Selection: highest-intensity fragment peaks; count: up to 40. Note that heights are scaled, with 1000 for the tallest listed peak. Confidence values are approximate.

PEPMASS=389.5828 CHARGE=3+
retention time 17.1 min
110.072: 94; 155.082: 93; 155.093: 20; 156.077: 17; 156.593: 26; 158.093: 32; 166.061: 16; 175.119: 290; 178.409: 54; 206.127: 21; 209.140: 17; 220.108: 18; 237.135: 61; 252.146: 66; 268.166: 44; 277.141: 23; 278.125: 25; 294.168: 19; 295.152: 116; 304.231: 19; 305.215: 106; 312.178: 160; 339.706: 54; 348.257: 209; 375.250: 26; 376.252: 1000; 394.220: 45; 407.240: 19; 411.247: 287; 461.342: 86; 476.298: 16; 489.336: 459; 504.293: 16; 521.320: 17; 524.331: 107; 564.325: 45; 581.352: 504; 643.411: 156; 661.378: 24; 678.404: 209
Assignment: (+304.21)-ALPGIVHR [99%]
Mods: a TMTpro tag on the N-terminus
Elemental formula: C47[13C]7H92N14[15N]2O12
Calculated mass: 1165.7256 Da
Precursor error: +0.8 ppm
Explained intensity: 93%
Backbone bonds with an ion: 7 of 7
Protein's organism: Homo sapiens
Termini: one end was not made by the enzyme
Residues the ladder does not order: none
Marked peaks:
m/z 376.25: b1
m/z 581.35: y5
m/z 489.34: b2
m/z 175.12: y1
m/z 411.25: y3
m/z 678.40: y6
m/z 348.26: a1
m/z 312.18: y2
m/z 643.41: b4
m/z 295.15: y2-NH3
m/z 524.33: y4
m/z 305.22: tag ion
m/z 110.07: imm. H
m/z 155.08: int(PG)
m/z 461.34: a2
m/z 237.14: int(VH)
m/z 339.71: y6²⁺
m/z 394.22: y3-NH3
m/z 564.33: y5-NH3
m/z 268.17: int(LPG)
m/z 158.09: y1-NH3
m/z 156.59: y2²⁺
m/z 661.38: y6-NH3
m/z 206.13: y3²⁺
m/z 294.17: y2-H2O
m/z 407.24: int(GIVH)
m/z 209.14: int(VH-CO)
m/z 504.29: int(PGIVH)

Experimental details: The sample derives from Homo sapiens. Experimental condition: strain: HCT116; material: cell lysate; extract: soluble fraction after 48-58 °C heat gradient; multiplexed treatments: water control, O-acetyl-ADP-ribose, ADP-ribose, nicotinamide, NAD, AMP (1 mM each). Proteolytic enzyme: trypsin. Setup: Orbitrap Fusion Lumos, HCD.